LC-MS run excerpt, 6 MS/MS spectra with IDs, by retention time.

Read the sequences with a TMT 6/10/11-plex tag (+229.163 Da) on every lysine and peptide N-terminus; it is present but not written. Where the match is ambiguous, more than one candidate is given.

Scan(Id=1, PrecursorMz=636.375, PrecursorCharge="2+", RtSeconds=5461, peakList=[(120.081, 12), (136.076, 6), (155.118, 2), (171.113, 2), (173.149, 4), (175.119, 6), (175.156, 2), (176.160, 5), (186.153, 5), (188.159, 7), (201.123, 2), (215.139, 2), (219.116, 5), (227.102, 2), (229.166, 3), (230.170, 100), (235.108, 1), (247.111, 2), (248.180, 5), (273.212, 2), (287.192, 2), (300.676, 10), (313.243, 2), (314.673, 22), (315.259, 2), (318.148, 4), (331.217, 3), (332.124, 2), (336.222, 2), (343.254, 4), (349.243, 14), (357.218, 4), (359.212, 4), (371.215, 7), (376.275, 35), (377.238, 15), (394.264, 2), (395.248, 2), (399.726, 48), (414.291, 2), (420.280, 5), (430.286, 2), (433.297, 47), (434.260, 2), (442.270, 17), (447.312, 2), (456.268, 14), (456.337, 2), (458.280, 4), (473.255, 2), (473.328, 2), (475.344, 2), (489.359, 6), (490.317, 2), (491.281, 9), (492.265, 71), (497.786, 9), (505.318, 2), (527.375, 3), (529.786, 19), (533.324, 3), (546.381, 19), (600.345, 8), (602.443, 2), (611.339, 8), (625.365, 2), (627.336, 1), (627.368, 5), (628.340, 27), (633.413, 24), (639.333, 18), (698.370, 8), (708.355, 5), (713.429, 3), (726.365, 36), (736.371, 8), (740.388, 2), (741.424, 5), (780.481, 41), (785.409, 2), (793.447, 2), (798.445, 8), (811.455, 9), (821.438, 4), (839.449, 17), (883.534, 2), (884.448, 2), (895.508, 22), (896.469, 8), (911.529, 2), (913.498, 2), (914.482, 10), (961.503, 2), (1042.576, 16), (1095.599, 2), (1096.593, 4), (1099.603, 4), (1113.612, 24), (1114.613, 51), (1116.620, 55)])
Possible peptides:
  FDFSIGK: 99%
Theoretical neutral mass: 1270.7327 Da; Bond coverage: 6 of 6; Observed mass: 1270.735 Da
Assignments:
* 230.170 = intact tag
* 492.265 = b2
* 433.297 = y2
* 780.481 = y5
* 726.365 = b4
* 376.275 = y1
* 633.413 = y4
* 895.508 = y6
* 546.381 = y3
* 639.333 = b3
* 839.449 = b5
* 377.238 = b1
* 349.243 = a1
* 120.081 = F immonium
* 811.455 = a5
* 698.370 = a4
* 896.469 = b6
* 611.339 = a3
* 627.368 = prec-18(2+)
* 708.355 = b4-18
* 821.438 = b5-18

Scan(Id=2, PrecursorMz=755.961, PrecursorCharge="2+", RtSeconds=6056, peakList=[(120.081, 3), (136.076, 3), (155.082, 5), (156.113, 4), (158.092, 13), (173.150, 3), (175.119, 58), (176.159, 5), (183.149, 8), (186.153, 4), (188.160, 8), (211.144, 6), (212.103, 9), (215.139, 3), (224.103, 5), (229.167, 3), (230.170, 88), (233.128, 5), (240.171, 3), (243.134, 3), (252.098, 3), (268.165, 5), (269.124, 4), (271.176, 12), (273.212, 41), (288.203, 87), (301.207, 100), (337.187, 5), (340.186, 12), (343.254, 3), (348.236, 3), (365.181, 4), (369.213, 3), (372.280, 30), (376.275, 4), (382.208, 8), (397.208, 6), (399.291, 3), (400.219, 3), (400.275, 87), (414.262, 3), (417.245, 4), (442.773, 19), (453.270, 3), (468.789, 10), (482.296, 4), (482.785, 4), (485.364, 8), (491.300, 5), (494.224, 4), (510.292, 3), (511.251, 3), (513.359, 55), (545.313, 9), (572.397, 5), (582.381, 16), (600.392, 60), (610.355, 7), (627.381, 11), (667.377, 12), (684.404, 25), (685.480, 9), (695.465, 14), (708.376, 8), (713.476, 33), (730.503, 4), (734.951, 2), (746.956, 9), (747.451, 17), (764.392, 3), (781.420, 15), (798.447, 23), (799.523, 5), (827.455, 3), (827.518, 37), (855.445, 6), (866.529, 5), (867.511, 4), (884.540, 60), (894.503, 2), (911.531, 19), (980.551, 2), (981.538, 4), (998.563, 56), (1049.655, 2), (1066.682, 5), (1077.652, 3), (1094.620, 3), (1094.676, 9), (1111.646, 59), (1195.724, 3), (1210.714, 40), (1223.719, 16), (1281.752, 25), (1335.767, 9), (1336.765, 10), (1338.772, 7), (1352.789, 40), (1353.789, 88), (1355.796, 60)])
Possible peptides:
  AVLSLNGPLELR: 99%
Theoretical neutral mass: 1509.9082 Da; Bond coverage: 10 of 11; Observed mass: 1509.907 Da
Assignments:
* 301.207 = b1
* 230.170 = intact tag
* 400.275 = b2
* 288.203 = y2
* 600.392 = b4
* 884.540 = b7
* 1111.646 = y10
* 175.119 = y1
* 998.563 = y9
* 513.359 = b3
* 273.212 = a1
* 1210.714 = y11
* 827.518 = b6
* 713.476 = b5
* 372.280 = a2
* 684.404 = y6
* 798.447 = y7
* 911.531 = y8
* 747.451 = prec-17(2+)
* 1223.719 = b10
* 582.381 = b4-18
* 781.420 = y7-17
* 695.465 = b5-18
* 158.092 = y1-17
* 340.186 = int. PLE
* 667.377 = y6-17
* 271.176 = y2-17
* 627.381 = y5
* 1094.676 = b9
* 746.956 = prec-18(2+)
* 685.480 = a5
* 183.149 = int. PL-28
* 485.364 = a3
* 382.208 = int. LNGP
* 610.355 = y5-17
* 211.144 = int. PL
* 397.208 = int. GPLE
* 1066.682 = a9
* 866.529 = b7-18
* 799.523 = a6
* 155.082 = int. GP
* 572.397 = a4
* 268.165 = int. GPL
* 417.245 = y3
* 867.511 = b7-17
* 269.124 = int. NGP
* 981.538 = y9-17
* 1195.724 = a10
* 400.219 = y3-17
* 453.270 = int. PLEL
* 243.134 = int. LE
* 215.139 = int. LE-28
* 1077.652 = b9-17
* 1094.620 = y10-17
* 980.551 = y9-18
* 894.503 = y8-17

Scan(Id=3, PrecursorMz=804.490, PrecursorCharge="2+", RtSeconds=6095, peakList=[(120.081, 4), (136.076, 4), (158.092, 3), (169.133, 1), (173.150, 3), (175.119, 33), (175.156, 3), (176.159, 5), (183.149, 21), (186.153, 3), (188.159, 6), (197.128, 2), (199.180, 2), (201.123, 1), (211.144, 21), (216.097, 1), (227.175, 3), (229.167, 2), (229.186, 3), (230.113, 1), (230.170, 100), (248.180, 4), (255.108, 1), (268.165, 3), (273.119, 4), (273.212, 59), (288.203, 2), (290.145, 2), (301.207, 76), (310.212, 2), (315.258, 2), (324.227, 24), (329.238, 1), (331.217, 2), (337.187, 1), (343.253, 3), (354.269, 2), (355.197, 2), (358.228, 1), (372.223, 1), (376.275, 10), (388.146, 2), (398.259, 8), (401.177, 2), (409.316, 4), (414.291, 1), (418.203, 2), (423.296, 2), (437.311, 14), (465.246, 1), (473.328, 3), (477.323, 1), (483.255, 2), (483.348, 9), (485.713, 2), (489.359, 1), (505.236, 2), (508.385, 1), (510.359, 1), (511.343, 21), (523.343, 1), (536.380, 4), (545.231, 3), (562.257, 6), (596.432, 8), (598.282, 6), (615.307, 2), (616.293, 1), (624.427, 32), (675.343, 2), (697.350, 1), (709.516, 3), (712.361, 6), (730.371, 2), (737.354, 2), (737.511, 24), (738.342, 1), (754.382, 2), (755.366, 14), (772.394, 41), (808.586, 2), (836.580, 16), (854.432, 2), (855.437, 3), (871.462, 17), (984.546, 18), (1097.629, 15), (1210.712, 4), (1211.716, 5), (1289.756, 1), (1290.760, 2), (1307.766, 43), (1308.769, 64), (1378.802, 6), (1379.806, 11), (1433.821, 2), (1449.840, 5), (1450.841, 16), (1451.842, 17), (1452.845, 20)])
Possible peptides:
  APIIIVPIGSQDR: 99%
Theoretical neutral mass: 1606.9609 Da; Bond coverage: 12 of 12; Observed mass: 1606.965 Da
Assignments:
* 230.170 = intact tag
* 301.207 = b1
* 1308.769 = y12 isotope
* 273.212 = a1
* 1307.766 = y12
* 772.394 = y7
* 175.119 = y1
* 624.427 = b4
* 737.511 = b5
* 324.227 = int. PII
* 211.144 = int. PI
* 511.343 = b3
* 183.149 = int. PI-28
* 984.546 = y9
* 871.462 = y8
* 836.580 = b6
* 1097.629 = y10
* 755.366 = y7-17
* 437.311 = int. PIII
* 483.348 = a3
* 398.259 = b2
* 596.432 = a4
* 598.282 = int. PIGSQD
* 562.257 = y5
* 1211.716 = y11 isotope
* 536.380 = int. PIIIV
* 1210.712 = y11
* 273.119 = y2-17
* 158.092 = y1-17
* 268.165 = int. PIG
* 227.175 = int. II
* 709.516 = a5
* 545.231 = y5-17
* 855.437 = y8-17 isotope
* 854.432 = y8-17
* 423.296 = int. IIVP
* 505.236 = y4
* 808.586 = a6
* 290.145 = y2
* 355.197 = int. PIGS
* 401.177 = y3-17
* 310.212 = int. IVP
* 199.180 = int. II-28
* 197.128 = int. VP
* 675.343 = y6
* 418.203 = y3
* 754.382 = y7-18
* 483.255 = int. PIGSQ
* 388.146 = int. GSQD
* 169.133 = int. VP-28
* 216.097 = int. SQ
* 1289.756 = y12-18

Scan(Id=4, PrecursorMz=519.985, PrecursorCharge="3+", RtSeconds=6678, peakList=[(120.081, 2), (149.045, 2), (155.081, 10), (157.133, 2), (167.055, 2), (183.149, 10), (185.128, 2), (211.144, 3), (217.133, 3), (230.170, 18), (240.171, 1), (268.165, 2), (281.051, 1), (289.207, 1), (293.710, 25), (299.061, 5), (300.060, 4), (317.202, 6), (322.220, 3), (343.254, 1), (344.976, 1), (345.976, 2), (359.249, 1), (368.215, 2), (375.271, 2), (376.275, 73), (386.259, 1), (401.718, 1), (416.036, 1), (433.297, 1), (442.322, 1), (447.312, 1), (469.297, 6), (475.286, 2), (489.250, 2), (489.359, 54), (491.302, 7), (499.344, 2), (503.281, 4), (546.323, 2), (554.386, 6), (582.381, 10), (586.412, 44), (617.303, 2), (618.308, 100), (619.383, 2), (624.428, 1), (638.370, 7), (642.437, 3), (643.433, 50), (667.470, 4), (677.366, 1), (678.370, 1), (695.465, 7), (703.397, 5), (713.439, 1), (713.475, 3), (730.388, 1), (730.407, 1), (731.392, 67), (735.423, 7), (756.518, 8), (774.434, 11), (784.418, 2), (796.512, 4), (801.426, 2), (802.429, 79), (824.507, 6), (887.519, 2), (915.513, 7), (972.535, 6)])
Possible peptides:
  SWDLALGPLK: 99%
Theoretical neutral mass: 1556.9332 Da; Bond coverage: 9 of 9; Observed mass: 1556.933 Da
Assignments:
* 618.308 = b3
* 802.429 = b5
* 376.275 = y1
* 731.392 = b4
* 489.359 = y2
* 643.433 = y4
* 586.412 = y3
* 293.710 = y3(2+)
* 230.170 = intact tag
* 774.434 = a5
* 155.081 = int. GP
* 183.149 = int. PL-28
* 756.518 = y5
* 915.513 = b6
* 972.535 = b7
* 317.202 = b1
* 703.397 = a4
* 503.281 = b2
* 322.220 = y4(2+)
* 211.144 = int. PL
* 784.418 = b5-18
* 887.519 = a6
* 157.133 = int. LA-28
* 268.165 = int. LGP
* 475.286 = a2
* 185.128 = int. LA
* 289.207 = a1
* 359.249 = y1-17

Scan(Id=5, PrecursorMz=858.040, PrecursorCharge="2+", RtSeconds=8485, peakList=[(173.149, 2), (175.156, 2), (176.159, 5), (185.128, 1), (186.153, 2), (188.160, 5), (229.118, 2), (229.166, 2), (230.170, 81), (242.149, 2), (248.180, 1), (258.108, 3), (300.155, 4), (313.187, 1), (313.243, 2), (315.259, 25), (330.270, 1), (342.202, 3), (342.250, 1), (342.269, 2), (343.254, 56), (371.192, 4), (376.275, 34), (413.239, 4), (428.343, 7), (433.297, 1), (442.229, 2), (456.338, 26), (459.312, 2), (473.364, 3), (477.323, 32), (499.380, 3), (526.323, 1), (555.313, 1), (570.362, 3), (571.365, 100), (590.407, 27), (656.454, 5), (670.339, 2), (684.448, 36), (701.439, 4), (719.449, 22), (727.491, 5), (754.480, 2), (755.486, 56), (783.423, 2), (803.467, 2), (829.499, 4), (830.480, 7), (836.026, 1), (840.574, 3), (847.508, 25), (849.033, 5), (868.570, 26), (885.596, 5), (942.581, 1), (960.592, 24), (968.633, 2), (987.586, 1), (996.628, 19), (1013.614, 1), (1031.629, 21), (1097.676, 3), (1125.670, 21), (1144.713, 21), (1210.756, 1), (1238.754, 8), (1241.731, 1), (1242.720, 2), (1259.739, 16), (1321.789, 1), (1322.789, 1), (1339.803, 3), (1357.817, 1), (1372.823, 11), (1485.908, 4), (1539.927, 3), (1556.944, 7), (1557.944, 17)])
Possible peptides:
  LIDLALQELTK: 99%
Theoretical neutral mass: 1714.0646 Da; Bond coverage: 10 of 10; Observed mass: 1714.065 Da
Assignments:
* 571.365 = b3
* 230.170 = intact tag
* 343.254 = b1
* 755.486 = b5
* 684.448 = b4
* 376.275 = y1
* 477.323 = y2
* 590.407 = y3
* 868.570 = b6
* 456.338 = b2
* 315.259 = a1
* 847.508 = y5
* 960.592 = y6
* 719.449 = y4
* 1031.629 = y7
* 1144.713 = y8
* 1125.670 = b8
* 996.628 = b7
* 1259.739 = y9
* 1372.823 = y10
* 1238.754 = b9
* 830.480 = y5-17
* 428.343 = a2
* 849.033 = prec-18(2+)
* 727.491 = a5
* 656.454 = a4
* 413.239 = int. IDLA
* 300.155 = int. DLA
* 701.439 = y4-18
* 829.499 = y5-18
* 371.192 = int. LQE
* 840.574 = a6
* 258.108 = int. QE
* 1339.803 = b10
* 1097.676 = a8
* 342.202 = int. IDL
* 968.633 = a7
* 242.149 = int. LQ
* 442.229 = int. ALQE
* 229.118 = int. ID
* 459.312 = y2-18
* 1242.720 = y9-17
* 313.187 = int. ALQ
* 185.128 = int. LA
* 942.581 = y6-18
* 1322.789 = b10-18 isotope
* 1321.789 = b10-18
* 1013.614 = y7-18
* 1241.731 = y9-18
* 1210.756 = a9

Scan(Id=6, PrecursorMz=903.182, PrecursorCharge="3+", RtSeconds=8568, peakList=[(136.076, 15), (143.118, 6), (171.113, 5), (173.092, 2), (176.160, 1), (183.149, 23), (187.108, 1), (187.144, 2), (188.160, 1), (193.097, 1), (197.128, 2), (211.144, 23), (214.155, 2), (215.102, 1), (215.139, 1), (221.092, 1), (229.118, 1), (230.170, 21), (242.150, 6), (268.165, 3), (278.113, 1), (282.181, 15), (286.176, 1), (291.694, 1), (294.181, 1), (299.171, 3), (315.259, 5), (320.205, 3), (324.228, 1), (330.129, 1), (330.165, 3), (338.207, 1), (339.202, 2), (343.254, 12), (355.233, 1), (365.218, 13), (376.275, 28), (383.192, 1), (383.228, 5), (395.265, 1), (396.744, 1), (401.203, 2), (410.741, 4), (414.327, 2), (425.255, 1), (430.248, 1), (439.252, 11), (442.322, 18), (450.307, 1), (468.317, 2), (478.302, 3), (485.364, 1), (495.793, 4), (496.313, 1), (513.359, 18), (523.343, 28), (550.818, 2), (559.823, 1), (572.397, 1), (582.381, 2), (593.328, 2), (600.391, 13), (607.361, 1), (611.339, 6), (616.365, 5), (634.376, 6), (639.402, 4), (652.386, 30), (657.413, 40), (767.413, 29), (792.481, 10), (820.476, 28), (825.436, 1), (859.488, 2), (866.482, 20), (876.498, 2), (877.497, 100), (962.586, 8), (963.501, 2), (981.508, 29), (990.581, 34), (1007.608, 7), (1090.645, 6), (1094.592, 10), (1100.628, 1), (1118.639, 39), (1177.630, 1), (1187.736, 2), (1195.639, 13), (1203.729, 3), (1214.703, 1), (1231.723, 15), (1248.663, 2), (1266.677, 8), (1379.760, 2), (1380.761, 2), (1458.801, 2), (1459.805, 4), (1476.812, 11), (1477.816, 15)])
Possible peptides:
  LVASGYGLQLPLATLDVDEFK: 99%
Theoretical neutral mass: 2706.5250 Da; Bond coverage: 20 of 20; Observed mass: 2706.524 Da
Assignments:
* 877.497 = b7
* 657.413 = b5
* 1118.639 = b9
* 990.581 = b8
* 652.386 = y3
* 767.413 = y4
* 981.508 = y6
* 523.343 = y2
* 376.275 = y1
* 820.476 = b6
* 183.149 = int. LP-28
* 211.144 = int. LP
* 230.170 = intact tag
* 866.482 = y5
* 442.322 = b2
* 513.359 = b3
* 136.076 = Y immonium
* 1231.723 = b10
* 282.181 = int. PLA
* 1477.816 = y11 isotope
* 600.391 = b4
* 1195.639 = y8
* 343.254 = b1
* 1476.812 = y11
* 1094.592 = y7
* 792.481 = a6
* 962.586 = a8
* 1266.677 = y9
* 1090.645 = a9
* 634.376 = y3-18
* 611.339 = int. PLATLD
* 242.150 = int. LQ
* 143.118 = int. VA-28
* 383.228 = int. PLAT
* 171.113 = int. VA
* 315.259 = a1
* 639.402 = b5-18
* 1459.805 = y11-18 isotope
* 299.171 = int. GLQ
* 330.165 = int. TLD
* 268.165 = int. LAT-18
* 1203.729 = a10
* 1458.801 = y11-18
* 197.128 = int. TL-18
* 414.327 = a2
* 582.381 = b4-18
* 214.155 = int. LQ-28
* 187.144 = int. TL-28
* 401.203 = int. ATLD
* 1380.761 = y10 isotope
* 173.092 = int. AT
* 859.488 = y13(2+)
* 1379.760 = y10
* 339.202 = int. QLP
* 1248.663 = y9-18
* 963.501 = y6-18
* 187.108 = int. DV-28
* 215.139 = int. TL
* 215.102 = int. DV
* 221.092 = int. GY
* 278.113 = int. GYG
* 324.228 = int. LPL
* 286.176 = int. LAT
* 355.233 = int. LQL
* 330.129 = int. DVD
* 1177.630 = y8-18
* 193.097 = int. GY-28
* 395.265 = int. LPLA
* 572.397 = a4
* 496.313 = int. PLATL
* 485.364 = a3
* 229.118 = int. LD
* 1100.628 = b9-18
* 1214.703 = b10-17

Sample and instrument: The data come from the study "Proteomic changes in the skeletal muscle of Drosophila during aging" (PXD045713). The sample under study is from Drosophila melanogaster. The sample: run type: fraction series; strain: w1118; material: thorax (skeletal muscle), male; mixed conditions: age 1 week and 8 weeks; fraction: 7. Digested with trypsin. Spectra were acquired by HCD fragmentation; the instrument was Orbitrap Fusion.